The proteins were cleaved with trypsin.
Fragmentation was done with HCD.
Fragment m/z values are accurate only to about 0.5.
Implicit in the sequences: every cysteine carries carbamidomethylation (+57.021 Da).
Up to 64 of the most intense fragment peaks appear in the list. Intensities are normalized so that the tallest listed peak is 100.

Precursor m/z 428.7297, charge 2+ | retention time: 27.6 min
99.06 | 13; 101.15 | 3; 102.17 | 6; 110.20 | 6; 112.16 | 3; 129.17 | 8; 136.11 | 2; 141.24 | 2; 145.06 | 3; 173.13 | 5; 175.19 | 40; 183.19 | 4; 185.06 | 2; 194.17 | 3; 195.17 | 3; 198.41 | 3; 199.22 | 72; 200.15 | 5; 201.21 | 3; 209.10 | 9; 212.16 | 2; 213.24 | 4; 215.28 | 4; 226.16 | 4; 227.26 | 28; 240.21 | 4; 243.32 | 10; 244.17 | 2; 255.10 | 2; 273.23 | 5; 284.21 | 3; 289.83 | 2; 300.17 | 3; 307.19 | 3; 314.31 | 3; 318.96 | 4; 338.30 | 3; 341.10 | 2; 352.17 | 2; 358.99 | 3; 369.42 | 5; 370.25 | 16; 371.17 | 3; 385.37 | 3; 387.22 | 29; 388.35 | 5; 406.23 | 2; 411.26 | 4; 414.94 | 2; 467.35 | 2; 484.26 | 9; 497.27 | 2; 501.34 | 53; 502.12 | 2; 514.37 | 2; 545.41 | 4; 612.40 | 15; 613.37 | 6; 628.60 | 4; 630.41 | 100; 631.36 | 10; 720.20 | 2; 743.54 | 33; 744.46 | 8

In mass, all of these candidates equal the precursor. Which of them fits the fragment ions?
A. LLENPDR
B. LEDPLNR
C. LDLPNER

Select A (LLENPDR). In terms of matched b and y ions, the counts are 7 for A, 4 for B and 4 for C.

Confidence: high, 99%
Peak annotations: y(1)+ 175.19; a(2)+ 199.22; b(2)-H2O+ 209.10; b(2)+ 227.26; y(2)-NH3+ 273.23; b(3)-H2O+ 338.30; y(3)-NH3+ 370.25; y(3)-NH3+ iso1 371.17; y(3)+ 387.22; y(3)+ iso1 388.35; y(4)-NH3+ 484.26; y(4)+ 501.34; y(5)-H2O+ 612.40; y(5)+ 630.41; y(5)+ iso1 631.36; y(6)+ 743.54; y(6)+ iso1 744.46